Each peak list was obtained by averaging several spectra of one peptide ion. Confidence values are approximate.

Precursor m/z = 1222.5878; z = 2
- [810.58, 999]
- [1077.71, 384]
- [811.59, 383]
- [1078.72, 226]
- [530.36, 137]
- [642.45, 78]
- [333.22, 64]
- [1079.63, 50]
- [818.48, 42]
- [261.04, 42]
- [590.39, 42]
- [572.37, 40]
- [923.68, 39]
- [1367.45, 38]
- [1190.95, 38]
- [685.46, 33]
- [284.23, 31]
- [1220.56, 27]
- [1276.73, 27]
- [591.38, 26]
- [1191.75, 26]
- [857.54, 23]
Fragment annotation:
ion	m/z
y3	333.22
y11-H2O^2	530.36
b5-H2O	572.37
b5	590.39
y6	642.45
b6-H2O	685.46
y8	810.58
y8 isotope	811.59
b7	818.48
b8-H2O	857.54
y9	923.68
y11	1077.71
y11 isotope	1078.72
b11	1220.56
Interpretation: LSMEELDGSEEM[Oxidation]PGIPALPVSAR
Posterior probability: 0.90
Molecular formula: C103H170N26O38S2 | Monoisotopic mass: 2443.1611 Da

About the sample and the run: Sample source (organism): Zea mays. Fragmentation method: HCD. Fragment tolerance: 0.5 m/z.